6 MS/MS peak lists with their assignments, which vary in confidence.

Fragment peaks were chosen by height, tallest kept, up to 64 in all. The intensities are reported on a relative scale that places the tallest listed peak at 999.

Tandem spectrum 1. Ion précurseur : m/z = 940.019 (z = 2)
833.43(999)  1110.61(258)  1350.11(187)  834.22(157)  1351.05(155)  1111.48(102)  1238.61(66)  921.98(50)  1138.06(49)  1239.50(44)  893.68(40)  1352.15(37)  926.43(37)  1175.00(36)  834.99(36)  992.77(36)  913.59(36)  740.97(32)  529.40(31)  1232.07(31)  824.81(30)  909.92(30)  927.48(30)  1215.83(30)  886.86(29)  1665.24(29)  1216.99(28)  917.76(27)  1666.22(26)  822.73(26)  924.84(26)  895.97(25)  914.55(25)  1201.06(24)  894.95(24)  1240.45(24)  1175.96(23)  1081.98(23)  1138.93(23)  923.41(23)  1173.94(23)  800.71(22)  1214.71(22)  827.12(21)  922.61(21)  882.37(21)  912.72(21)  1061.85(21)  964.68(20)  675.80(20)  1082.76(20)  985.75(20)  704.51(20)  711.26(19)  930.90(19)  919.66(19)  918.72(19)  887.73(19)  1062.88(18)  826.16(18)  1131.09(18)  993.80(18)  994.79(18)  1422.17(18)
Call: none found

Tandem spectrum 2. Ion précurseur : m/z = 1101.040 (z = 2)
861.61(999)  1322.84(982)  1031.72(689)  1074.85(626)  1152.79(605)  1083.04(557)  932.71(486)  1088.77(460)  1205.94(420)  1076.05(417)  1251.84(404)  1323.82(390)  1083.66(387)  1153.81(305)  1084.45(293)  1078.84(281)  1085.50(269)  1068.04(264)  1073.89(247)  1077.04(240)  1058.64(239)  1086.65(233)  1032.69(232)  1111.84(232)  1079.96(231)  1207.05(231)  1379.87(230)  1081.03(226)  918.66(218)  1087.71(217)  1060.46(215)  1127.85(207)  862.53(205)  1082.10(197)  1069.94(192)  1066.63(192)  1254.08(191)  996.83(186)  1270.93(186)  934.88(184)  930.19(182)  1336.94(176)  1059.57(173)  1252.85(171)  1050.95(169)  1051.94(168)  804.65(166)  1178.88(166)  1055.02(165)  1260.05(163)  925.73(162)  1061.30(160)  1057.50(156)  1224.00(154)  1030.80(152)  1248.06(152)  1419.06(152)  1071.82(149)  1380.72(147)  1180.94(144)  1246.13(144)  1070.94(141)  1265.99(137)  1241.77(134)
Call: unassigned

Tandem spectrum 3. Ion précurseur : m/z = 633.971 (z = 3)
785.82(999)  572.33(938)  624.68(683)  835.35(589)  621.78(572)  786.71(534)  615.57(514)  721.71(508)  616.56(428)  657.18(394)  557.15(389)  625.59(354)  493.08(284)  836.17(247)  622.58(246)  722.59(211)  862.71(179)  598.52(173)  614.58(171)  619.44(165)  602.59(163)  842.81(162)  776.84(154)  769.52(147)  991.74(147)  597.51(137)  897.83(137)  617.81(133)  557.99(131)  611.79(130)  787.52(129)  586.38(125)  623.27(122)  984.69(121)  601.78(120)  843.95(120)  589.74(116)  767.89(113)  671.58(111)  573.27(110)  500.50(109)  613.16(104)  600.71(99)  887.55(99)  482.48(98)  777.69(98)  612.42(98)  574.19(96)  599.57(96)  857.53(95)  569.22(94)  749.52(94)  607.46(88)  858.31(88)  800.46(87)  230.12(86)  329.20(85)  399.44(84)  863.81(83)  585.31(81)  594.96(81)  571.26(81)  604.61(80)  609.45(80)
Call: DNVQEAEKPSEGYYIR isolated at M+2, 95%
Annotation: b2+ 230.12; b3+ 329.20; y8++ 493.08; y9++ 557.15; b5+ 586.38; y4-NH3+ 597.51; y4+ or b11++ 614.58; y10++ 621.78; y11++ 657.18; y5+ 671.58; y12++ 721.71; b7-NH3+ 769.52; y13++ 785.82; y6+ 800.46; y14++ 835.35; b15++ 862.71; y7+ 887.55; y8+ 984.69

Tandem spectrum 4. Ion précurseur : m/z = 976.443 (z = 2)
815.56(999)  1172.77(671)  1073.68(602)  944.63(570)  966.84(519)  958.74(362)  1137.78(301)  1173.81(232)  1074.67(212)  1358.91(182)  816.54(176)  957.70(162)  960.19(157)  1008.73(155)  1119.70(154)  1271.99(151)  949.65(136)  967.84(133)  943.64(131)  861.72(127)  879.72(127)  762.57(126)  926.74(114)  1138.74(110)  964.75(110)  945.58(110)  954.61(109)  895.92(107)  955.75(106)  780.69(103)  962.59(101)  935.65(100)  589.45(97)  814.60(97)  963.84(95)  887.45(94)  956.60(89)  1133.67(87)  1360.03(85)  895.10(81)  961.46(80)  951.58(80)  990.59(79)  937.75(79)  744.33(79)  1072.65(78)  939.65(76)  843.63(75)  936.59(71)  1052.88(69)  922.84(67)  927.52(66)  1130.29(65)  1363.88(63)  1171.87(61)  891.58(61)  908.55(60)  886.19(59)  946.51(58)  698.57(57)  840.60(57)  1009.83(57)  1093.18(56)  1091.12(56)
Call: ISDDYSVVEEPEN(+0.98)GEIR, 80%
Annotation: y5+ 589.45; b7-H2O+ 762.57; b7+ 780.69; y7+ 815.56; y7+ 13C 816.54; b8-H2O+ 861.72; b8+ 879.72; y8+ 944.63; y8+ 13C 945.58; b9-H2O+ 990.59; b9+ 1008.73; b9+ 13C 1009.83; y9+ 1073.68; y9+ 13C 1074.67; b10-H2O+ 1119.70; b10+ 1137.78; b10+ 13C 1138.74; y10+ 1172.77; y10+ 13C 1173.81; y11+ 1271.99; y12+ 1358.91; y12+ 13C 1360.03; b12+ 1363.88

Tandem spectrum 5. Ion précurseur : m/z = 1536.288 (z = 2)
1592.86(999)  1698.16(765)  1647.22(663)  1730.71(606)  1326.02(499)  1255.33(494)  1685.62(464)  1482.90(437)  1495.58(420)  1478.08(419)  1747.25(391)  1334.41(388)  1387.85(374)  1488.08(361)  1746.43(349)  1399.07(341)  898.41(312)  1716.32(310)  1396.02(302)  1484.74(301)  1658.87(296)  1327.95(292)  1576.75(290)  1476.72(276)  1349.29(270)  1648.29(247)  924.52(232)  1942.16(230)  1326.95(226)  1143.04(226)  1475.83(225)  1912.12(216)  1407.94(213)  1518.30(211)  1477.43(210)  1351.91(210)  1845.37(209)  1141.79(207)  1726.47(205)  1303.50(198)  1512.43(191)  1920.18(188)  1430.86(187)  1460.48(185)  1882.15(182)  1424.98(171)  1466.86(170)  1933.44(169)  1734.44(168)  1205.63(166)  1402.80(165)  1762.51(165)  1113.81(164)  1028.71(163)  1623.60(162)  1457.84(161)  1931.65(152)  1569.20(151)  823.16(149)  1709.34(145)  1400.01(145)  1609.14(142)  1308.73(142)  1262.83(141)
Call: AQQEEIGDGANLVVTFAGEILQGAEELIR isolated at M+1, 30%
Annotation: y9+ 1028.71; b11+ 1113.81; y10+ 1141.79; b13+ 1326.02; b13+ 13C 1326.95; y12+ 1327.95; y13+ 1399.07; y13+ 13C 1400.01; b14-NH3+ 1407.94; b14+ 1424.98; y15+ 1647.22; y15+ 13C 1648.29; y16+ 1746.43; y16+ 13C 1747.25; y17+ 1845.37; b19-H2O+ 1912.12

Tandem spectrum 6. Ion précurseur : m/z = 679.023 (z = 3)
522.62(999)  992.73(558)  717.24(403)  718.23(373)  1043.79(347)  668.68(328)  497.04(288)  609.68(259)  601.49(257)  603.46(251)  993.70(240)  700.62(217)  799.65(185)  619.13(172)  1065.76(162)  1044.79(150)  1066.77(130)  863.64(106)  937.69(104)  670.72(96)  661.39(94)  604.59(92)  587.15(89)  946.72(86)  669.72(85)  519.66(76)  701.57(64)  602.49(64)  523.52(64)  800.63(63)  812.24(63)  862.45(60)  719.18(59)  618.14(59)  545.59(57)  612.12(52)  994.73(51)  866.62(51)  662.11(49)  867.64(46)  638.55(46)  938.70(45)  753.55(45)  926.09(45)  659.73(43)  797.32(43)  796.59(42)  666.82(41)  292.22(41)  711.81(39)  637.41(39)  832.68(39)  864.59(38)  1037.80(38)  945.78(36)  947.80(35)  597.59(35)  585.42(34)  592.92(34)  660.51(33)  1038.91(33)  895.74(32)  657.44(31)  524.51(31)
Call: KNLGW(+3.99)PYEPFVVPEEVK, 85%
Annotation: b8++ 497.04; y9++ 522.62; b9++ 545.59; y10++ 587.15; y5+ 601.49; y5+ 13C 602.49; b5+ 603.46; b5+ 13C 604.59; b10++ 619.13; y11++ or b11++ 668.68; y6+ or b6+ 700.62; y12++ 717.24; y7+ 799.65; y7+ 13C 800.63; y13++ 812.24; b7+ 863.64; b7+ 13C 864.59; b15++ 895.74; y8+ 946.72; y8+ 13C 947.80; b8+ 992.73; b8+ 13C 993.70; y9+ 1043.79; y9+ 13C 1044.79

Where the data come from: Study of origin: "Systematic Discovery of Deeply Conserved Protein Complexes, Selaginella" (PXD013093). The sample comes from Selaginella moellendorffii. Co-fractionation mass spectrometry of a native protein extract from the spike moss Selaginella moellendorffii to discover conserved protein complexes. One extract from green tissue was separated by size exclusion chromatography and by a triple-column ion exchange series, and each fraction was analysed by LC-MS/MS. Peptides were generated by digestion with trypsin. Instrument: Orbitrap Fusion Lumos. The fragment scans are low resolution (about ±0.5 m/z).